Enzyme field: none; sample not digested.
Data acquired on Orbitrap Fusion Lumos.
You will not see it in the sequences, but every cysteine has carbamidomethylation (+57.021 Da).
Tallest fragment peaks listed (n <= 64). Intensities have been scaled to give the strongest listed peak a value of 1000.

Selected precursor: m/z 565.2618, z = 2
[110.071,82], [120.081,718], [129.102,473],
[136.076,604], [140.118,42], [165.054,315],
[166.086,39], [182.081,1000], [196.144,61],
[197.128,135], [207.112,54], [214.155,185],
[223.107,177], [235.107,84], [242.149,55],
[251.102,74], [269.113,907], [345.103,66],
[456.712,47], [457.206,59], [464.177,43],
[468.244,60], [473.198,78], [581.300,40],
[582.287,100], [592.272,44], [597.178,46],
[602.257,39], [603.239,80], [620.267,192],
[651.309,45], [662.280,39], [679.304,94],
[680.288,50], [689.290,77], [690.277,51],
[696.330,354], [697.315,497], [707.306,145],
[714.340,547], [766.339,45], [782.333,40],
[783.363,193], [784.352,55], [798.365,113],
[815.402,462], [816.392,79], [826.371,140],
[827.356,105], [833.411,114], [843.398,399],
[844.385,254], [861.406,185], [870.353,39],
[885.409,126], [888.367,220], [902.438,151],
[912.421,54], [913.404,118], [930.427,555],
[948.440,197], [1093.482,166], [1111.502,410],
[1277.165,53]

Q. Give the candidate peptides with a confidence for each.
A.
* QIKDNDFSY (99%)

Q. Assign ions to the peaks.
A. Imm-F = 120.081 | Imm-Y = 136.076 | y1 = 182.081 | internal FS-28 = 207.112 | a2 = 214.155 | internal FS = 235.107 | b2 = 242.149 | y2-18 = 251.102 | y2 = 269.113 | internal DND = 345.103 | internal NDFS = 464.177 | b4-17 = 468.244 | internal KDND = 473.198 | b5-18 = 581.300 | b5-17 = 582.287 | b6-18 = 696.330 | b6-17 = 697.315 | b6 = 714.340 | a7 = 833.411 | b7-18 = 843.398 | b7-17 = 844.385 | b7 = 861.406 | y7-18 = 870.353 | y7 = 888.367 | b8-18 = 930.427 | b8 = 948.440